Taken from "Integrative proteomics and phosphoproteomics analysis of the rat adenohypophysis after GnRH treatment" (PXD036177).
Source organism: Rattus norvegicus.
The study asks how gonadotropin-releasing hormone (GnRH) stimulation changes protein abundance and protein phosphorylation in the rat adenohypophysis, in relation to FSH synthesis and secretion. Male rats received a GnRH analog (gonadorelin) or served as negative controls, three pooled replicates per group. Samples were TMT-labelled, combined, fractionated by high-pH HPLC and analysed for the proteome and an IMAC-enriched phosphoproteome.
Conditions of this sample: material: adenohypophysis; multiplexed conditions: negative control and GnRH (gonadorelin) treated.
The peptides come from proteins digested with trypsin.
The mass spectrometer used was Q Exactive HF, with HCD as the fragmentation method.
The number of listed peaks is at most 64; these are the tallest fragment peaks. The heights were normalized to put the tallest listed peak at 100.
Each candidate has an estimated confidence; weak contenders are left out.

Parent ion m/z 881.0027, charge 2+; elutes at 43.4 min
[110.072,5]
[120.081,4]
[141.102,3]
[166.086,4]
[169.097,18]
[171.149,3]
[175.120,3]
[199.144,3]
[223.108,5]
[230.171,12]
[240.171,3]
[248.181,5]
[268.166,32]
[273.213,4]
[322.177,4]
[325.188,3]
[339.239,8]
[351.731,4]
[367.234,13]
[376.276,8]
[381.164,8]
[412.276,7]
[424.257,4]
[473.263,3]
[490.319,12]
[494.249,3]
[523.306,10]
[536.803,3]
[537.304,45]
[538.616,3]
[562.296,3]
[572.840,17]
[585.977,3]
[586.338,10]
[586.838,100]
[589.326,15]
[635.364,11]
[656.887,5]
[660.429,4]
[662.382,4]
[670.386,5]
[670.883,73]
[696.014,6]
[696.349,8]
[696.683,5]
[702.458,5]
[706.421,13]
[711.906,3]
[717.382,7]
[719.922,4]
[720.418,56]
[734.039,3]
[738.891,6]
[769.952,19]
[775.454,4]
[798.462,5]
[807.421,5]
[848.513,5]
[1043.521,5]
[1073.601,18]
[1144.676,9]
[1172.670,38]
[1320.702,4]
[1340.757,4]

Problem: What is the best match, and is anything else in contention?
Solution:
- [TMT6plex]-K[TMT6plex]DENQVPAVVGF | almost certain

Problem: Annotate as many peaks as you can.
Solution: 166.086 y1, 223.108 y2, 322.177 y3, 702.458 b2, 1073.601 b5, 1172.670 b6, 586.838 b6^2, 635.364 b7^2, 1340.757 b8, 670.883 b8^2, 720.418 b9^2, 769.952 b10^2, 798.462 b11^2, 711.906 b9-NH3^2, 1144.676 a6, 141.102 internal-PA-CO, 169.097 internal-PA, 171.149 internal-VV-CO, 199.144 internal-VV, 268.166 internal-VPA, 325.188 internal-QVP, 367.234 internal-VPAV, 424.257 internal-PAVVG, 120.081 imm(F), 230.171 tag ion

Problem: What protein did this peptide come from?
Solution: Nidogen-1 (Nid1, P08460), residues 120 to 131; number of other genes with the same peptide: 1.